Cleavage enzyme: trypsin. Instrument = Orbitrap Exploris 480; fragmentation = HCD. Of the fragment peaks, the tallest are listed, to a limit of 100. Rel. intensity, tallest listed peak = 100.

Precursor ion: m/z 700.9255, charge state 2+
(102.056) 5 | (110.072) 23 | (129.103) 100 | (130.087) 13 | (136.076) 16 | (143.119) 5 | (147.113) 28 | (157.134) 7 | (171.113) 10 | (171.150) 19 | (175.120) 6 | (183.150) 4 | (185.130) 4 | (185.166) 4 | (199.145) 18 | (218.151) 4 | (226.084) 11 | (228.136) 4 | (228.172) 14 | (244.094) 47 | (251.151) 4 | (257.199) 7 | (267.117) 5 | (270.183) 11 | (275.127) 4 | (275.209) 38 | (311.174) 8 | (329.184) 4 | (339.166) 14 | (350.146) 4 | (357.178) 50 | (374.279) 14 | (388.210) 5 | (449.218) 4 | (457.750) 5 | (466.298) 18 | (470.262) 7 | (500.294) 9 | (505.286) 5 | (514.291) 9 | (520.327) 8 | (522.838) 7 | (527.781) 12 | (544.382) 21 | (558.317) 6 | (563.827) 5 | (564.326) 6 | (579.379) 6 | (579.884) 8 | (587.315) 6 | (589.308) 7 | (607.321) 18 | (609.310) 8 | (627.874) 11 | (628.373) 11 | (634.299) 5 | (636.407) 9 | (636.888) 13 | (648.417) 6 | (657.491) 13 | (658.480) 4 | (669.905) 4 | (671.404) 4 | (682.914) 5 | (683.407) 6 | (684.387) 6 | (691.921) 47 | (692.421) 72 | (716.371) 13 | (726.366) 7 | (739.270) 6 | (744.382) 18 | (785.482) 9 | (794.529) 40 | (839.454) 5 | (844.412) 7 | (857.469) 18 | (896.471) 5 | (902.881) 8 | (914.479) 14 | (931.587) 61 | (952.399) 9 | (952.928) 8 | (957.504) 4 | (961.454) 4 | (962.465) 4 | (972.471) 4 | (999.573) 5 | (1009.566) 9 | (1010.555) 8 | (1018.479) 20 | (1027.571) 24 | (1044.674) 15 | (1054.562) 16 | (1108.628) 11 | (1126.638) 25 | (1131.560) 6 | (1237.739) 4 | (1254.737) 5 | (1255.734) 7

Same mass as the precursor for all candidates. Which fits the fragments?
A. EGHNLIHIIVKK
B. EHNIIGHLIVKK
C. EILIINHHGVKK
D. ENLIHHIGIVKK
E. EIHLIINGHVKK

ENLIHHIGIVKK (D). Matches (b and y ions) = 12 for A, 14 for B, 10 for C, 25 for D and 10 for E.

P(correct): 0.99
Assigned peaks:
ion	m/z
a1+	102.056
immonium H	110.072
y1-H2O+	129.103
y1-NH3+	130.087
int IG-CO	143.119
y1+	147.113
int IG	171.113
b2-H2O+	226.084
int NL	228.136
int VK	228.172
b2+	244.094
int IH	251.151
y2-H2O+	257.199
int GIV	270.183
int HH	275.127
y2+	275.209
a3+	329.184
b3-H2O+	339.166
b3+	357.178
y3+	374.279
int IHH	388.210
b8++	457.750
y8++	466.298
b4+	470.262
b9-H2O++	505.286
b9++	514.291
y9++	522.838
y5+	544.382
b10++	563.827
b10++ iso1	564.326
y10++	579.379
y10++ iso1	579.884
b5-H2O+	589.308
b5+	607.321
b11++	627.874
b11++ iso1	628.373
y11++	636.407
prec-H2O++	691.921
prec-NH3++	692.421
b6-H2O+	726.366
b6+	744.382
y7+	794.529
b7-H2O+	839.454
b7+	857.469
b8-H2O+	896.471
b8+	914.479
y8+	931.587
a9+	999.573
b9-H2O+	1009.566
b9-NH3+	1010.555
b9+	1027.571
y9+	1044.674
b10-H2O+	1108.628
b10+	1126.638
b11+	1254.737
b11+ iso1	1255.734